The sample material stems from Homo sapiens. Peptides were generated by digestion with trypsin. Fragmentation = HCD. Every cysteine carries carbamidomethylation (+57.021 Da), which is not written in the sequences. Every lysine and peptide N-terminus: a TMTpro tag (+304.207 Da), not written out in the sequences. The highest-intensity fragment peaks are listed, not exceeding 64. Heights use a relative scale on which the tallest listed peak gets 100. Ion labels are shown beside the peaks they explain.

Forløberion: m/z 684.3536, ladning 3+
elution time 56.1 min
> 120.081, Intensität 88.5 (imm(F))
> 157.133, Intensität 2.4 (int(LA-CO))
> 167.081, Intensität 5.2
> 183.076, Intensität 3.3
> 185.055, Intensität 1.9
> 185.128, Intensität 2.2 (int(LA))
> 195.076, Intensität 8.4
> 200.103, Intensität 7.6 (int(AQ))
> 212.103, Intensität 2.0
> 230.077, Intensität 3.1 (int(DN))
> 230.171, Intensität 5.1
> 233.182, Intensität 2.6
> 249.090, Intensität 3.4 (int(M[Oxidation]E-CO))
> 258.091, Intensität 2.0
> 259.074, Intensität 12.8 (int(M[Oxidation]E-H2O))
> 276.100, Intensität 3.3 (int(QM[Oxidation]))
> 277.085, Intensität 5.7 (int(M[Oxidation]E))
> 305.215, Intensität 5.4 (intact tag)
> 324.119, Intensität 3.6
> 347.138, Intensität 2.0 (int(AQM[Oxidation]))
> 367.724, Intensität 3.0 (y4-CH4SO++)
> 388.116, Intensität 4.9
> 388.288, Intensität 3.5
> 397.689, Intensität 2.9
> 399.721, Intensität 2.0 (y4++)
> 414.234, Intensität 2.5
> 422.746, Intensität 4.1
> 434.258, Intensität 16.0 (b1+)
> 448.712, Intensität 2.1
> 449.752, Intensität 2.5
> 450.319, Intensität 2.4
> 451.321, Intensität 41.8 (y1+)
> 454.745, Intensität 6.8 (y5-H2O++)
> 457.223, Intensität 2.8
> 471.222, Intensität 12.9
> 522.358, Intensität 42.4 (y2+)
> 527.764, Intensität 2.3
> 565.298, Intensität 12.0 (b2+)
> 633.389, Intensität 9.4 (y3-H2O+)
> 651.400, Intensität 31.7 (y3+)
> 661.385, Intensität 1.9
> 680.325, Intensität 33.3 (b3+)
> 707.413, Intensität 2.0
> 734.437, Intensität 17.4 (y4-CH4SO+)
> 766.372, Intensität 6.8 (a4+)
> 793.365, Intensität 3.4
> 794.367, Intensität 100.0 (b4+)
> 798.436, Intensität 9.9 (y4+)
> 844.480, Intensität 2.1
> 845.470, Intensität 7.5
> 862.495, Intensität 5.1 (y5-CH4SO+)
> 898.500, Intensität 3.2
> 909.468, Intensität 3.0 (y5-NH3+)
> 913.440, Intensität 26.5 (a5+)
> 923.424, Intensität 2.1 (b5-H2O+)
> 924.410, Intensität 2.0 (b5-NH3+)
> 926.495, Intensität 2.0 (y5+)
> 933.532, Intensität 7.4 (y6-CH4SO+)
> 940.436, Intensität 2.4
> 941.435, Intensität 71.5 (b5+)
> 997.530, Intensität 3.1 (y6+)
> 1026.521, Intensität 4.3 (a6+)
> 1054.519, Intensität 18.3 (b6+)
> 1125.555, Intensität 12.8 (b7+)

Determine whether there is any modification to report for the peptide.
Yes, modified as follows: oxidation on M9.

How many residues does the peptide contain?
Length: 12 residues.

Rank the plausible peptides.
EMDNFLAQM[Oxidation]EAK [0.99]

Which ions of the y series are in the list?
y1, y2, y3, y4, y5 and y6.

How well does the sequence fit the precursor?
The mass error is +1.4 ppm, as the calculated m/z is 684.3526.

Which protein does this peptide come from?
DnaJ homolog subfamily C member 9 (DNAJC9, Q8WXX5), residues 230 to 241.